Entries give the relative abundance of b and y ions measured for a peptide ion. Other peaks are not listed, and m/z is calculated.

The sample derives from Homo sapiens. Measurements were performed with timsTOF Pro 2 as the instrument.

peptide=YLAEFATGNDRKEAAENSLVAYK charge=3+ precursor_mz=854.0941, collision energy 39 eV
277.1547		21 "b2"
310.1761		19 "y2"
348.1918		30 "b3"
381.2133		13 "y3"
477.2344		4 "b4"
480.2816		12 "y4"
593.3657		4 "y5"
624.3028		17 "b5"
661.8512		9 "y12²⁺"
680.3978		29 "y6"
695.3399		15 "b6"
739.9017		9 "y13²⁺"
783.8810		4 "b14²⁺"
853.4091		21 "b8"
854.4366		100 "y15²⁺"
882.9474		13 "y16²⁺"
883.9208		21 "b16²⁺"
923.4833		16 "y8"
933.4713		13 "y17²⁺"
968.9898		13 "y18²⁺"
1041.0004		4 "b19²⁺"
1042.5240		8 "y19²⁺"
1065.5575		17 "y10"
1090.5345		22 "b20²⁺"
1107.0453		24 "y20²⁺"
1126.0531		22 "b21²⁺"
1142.5638		31 "y21²⁺"
1194.6001		14 "y11"
1199.1058		15 "y22²⁺"

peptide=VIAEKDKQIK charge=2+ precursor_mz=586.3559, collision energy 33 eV
260.1969		18 "y2"
284.1969		81 "b3"
388.2554		51 "y3"
516.3504		88 "y4"
631.3774		100 "y5"
759.4723		78 "y6"
784.4564		30 "b7"
912.5149		63 "b8"
959.5520		93 "y8"
1025.5990		49 "b9"
1072.6361		15 "y9"

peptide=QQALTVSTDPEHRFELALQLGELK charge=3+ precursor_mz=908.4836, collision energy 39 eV
257.1244		23 "b2"
328.1616		100 "b3"
441.2456		14 "b4"
446.2609		42 "y4"
542.2933		34 "b5"
559.3450		28 "y5"
641.3617		42 "b6"
687.4036		16 "y6"
777.4435		33 "y13²⁺"
800.4876		14 "y7"
829.4414		6 "b8"
890.4912		28 "y15²⁺"
944.4684		7 "b9"
948.0047		14 "y16²⁺"
984.6088		13 "y9"
998.5286		28 "y17²⁺"
1019.0236		17 "b18²⁺"
1042.0446		69 "y18²⁺"
1091.5787		18 "y19²⁺"
1113.6514		6 "y10"
1142.1027		37 "y20²⁺"
1198.6447		26 "y21²⁺"
1234.1632		48 "y22²⁺"

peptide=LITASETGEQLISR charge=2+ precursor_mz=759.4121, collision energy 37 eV
328.2231		45 "b3"
488.3191		75 "y4"
616.3777		100 "y5"
1032.5320		85 "y9"
1119.5641		84 "y10"
1143.5892		42 "b11"
1190.6012		20 "y11"

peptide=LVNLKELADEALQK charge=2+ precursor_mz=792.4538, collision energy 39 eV
213.1598		45 "b2"
327.2027		22 "b3"
388.2554		76 "y3"
440.2867		100 "b4"
459.2926		33 "y4"
568.3817		43 "b5"
588.3351		30 "y5"
697.4243		23 "b6"
703.3621		40 "y6"
774.3992		55 "y7"
810.5084		29 "b7"
881.5455		8 "b8"
887.4833		33 "y8"
996.5724		18 "b9"
1016.5259		26 "y9"
1144.6208		34 "y10"
1257.7048		15 "y11"
1309.7362		7 "b12"
1371.7478		7 "y12"

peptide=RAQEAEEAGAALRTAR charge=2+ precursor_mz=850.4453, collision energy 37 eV
228.1455		38 "b2"
485.2467		34 "b4"
556.2838		100 "b5"
815.4846		46 "y8"
885.4061		92 "b8"
1215.6440		22 "y12"
1525.7717		82 "b15"

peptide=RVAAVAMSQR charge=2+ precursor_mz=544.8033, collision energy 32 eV
497.3195		100 "b5"
568.3566		55 "b6"
699.3970		54 "b7"
786.4291		42 "b8"
833.4298		16 "y8"
914.4877		32 "b9"
932.4982		86 "y9"

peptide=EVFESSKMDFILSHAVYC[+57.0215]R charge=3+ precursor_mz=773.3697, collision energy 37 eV
376.1867		35 "b3"
446.7083		100 "y7²⁺"
498.2129		33 "y3"
597.2814		63 "y4"
668.3185		37 "y5"
805.3774		87 "y6"
892.4094		65 "y7"
907.4398		53 "y15²⁺"
938.4288		42 "b8"
1005.4935		58 "y8"
1118.5775		63 "y9"
1313.6083		22 "b11"
1380.6729		20 "y11"

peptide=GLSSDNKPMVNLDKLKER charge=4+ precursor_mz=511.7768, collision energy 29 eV
337.2214		48 "y5²⁺"
394.7349		31 "y6²⁺"
432.2565		40 "y3"
451.2769		20 "y7²⁺"
545.3406		53 "y4"
557.8326		98 "y9²⁺"
572.2768		42 "b11²⁺"
623.3528		19 "y10²⁺"
671.8792		100 "y11²⁺"
673.4355		41 "y5"
702.3417		20 "b7"
788.4625		19 "y6"
901.5466		43 "y7"
1015.5895		8 "y8"
1114.6578		41 "y9"
1245.6984		38 "y10"

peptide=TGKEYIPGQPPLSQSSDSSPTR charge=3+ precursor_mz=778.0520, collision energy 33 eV
373.2194		20 "y3"
416.2140		46 "b4"
460.2514		55 "y4"
487.7507		50 "b9²⁺"
536.2771		58 "b10²⁺"
547.2834		19 "y5"
579.2773		18 "b5"
631.3046		41 "y12²⁺"
662.3104		23 "y6"
679.8309		100 "y13²⁺"
692.3614		29 "b6"
749.3424		19 "y7"
772.3710		46 "y15²⁺"
789.4141		9 "b7"
820.8973		37 "y16²⁺"
836.3745		17 "y8"
846.4356		31 "b8"
877.4394		36 "y17²⁺"
958.9711		20 "y18²⁺"
964.4330		26 "y9"
974.4942		27 "b9"
1051.4651		18 "y10"
1071.5470		24 "b10"
1164.5491		9 "y11"
1261.6019		20 "y12"
1281.6837		8 "b12"
1358.6547		17 "y13"

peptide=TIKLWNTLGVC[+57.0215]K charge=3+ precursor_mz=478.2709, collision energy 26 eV
307.1435		44 "y2"
343.2340		37 "b3"
406.2119		100 "y3"
456.3181		49 "b4"
463.2333		9 "y4"
576.3174		42 "y5"
609.8368		28 "y10²⁺"
677.3651		22 "y6"
756.4403		10 "b6"
791.4080		72 "y7"
857.4880		34 "b7"
977.4873		42 "y8"